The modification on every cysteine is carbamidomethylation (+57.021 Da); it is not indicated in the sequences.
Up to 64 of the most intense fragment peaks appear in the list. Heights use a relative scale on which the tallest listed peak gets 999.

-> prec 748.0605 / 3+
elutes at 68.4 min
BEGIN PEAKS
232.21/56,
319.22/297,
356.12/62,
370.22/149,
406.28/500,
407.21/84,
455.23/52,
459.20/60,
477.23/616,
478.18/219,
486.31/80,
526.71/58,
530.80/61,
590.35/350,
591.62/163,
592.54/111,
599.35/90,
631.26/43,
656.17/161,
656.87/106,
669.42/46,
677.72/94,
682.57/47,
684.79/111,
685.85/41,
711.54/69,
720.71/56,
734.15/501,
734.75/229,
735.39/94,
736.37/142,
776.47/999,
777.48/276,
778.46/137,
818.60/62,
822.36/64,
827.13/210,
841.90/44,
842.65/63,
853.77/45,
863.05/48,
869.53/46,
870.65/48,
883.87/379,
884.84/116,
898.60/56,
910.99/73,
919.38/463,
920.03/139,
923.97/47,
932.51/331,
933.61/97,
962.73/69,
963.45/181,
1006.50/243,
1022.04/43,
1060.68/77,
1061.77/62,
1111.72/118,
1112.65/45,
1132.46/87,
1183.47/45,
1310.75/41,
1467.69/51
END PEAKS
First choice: LMRPEELLEAQGVWLASSGR (confident, 99%)
Modified residues: none; Calculated monoisotopic mass: 2241.1576 Da; Precursor mass error: +0.9 ppm; Bond coverage: 11 of 19; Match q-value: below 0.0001; Precursor neutral mass: 2241.160 Da
Fragment annotation:
mz,ion
232.21,y2
319.22,y3
406.28,y4
477.23,y5
590.35,y6
776.47,y7
932.51,y9
1060.68,y10
530.80,y10 2+
869.53,b7
1111.72,b9
591.62,b10 2+
1310.75,b11
656.17,b11 2+
684.79,b12 2+
734.15,b13 2+
827.13,b14 2+
883.87,b15 2+
919.38,b16 2+
962.73,b17 2+
1006.50,b18 2+
459.20,y5-H2O
599.35,a5
407.21,y4 isotope
478.18,y5 isotope
777.48,y7 isotope
933.61,y9 isotope
1061.77,y10 isotope
1112.65,b9 isotope

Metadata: Taxon: Cutibacterium granulosum DSM 20700. Protease: trypsin. Acquisition details: instrument Orbitrap Fusion Lumos, fragmentation CID. MS2 resolution: low (0.5 m/z tolerance).